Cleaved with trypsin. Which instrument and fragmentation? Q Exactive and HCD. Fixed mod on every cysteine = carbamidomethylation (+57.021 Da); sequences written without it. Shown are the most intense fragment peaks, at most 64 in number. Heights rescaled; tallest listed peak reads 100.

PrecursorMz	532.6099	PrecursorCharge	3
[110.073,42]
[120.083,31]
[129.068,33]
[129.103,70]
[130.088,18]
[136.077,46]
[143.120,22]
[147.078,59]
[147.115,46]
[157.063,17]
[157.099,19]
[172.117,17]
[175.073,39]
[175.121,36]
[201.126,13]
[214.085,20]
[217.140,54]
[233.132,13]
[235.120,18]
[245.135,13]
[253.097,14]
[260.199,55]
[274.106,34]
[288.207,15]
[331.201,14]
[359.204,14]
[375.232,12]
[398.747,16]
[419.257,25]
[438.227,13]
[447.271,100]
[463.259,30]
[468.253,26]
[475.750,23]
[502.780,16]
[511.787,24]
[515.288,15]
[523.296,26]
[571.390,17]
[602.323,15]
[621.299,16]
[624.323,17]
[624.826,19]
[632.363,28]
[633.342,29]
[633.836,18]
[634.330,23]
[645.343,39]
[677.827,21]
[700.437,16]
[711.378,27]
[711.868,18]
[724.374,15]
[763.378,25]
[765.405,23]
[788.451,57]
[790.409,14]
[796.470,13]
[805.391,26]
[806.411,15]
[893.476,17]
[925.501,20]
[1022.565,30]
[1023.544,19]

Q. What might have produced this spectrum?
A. SSGVENPHGVWAVTR (confidence 0.99)

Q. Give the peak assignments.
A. 110.073 = Imm-H | 147.078 = a2 | 157.063 = b2-H2O | 175.073 = b2 | 175.121 = y1 | 214.085 = b3-H2O | 463.259 = y8++ | 502.780 = y9-H2O++ | 511.787 = y9++ | 624.323 = y11-H2O++ | 624.826 = y11-H2O++ M+1 | 632.363 = y5 | 711.378 = y13++ | 788.451 = y7 | 925.501 = y8 | 1022.565 = y9

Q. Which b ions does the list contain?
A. b2.

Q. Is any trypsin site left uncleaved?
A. No.